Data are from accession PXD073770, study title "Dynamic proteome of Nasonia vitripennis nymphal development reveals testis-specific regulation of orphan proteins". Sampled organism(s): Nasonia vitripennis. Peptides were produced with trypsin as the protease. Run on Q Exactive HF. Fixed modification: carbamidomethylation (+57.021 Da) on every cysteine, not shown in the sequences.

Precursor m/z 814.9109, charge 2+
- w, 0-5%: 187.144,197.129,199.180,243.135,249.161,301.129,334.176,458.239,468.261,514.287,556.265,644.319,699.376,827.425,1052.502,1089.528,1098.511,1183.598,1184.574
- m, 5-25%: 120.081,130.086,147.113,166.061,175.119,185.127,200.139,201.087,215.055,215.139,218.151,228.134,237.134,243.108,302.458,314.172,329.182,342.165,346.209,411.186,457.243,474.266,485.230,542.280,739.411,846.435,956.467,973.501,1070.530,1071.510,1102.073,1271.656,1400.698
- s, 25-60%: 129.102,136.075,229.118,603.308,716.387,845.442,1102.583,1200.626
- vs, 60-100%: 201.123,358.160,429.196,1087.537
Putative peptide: DIEALNQEIEQQAK (high, 99%)
Modified residues: none
Chemical formula: C68H113N19O27
Monoisotopic mass: 1627.8053 Da
Precursor error: +1.2 ppm
Matched intensity: 74%
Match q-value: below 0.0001
Protein: Protein CIP2A (A0A7M7GB22)
Position in protein: 743-756
Observed mass: 1627.807 Da
Residues whose order the peaks leave open: D1-I2
Ions assigned:
201.123: a2
429.196: b4
1087.537: y9
358.160: b3
229.118: b2
129.102: y1-H2O
603.308: y5
1200.626: y10
845.442: y7
716.387: y6
973.501: y8
956.467: y8-NH3
1271.656: y11
147.113: y1
474.266: y4
200.139: y2-H2O
228.134: internal-LN
130.086: y1-NH3
542.280: b5
201.087: internal-EA
329.182: y3-NH3
346.209: y3
215.139: internal-IE-CO
218.151: y2
1400.698: y12
314.172: internal-IEA
411.186: b4-H2O
185.127: internal-AL
457.243: y4-NH3
243.108: internal-NQ
243.135: internal-IE
1183.598: y10-NH3
827.425: y7-H2O
514.287: a5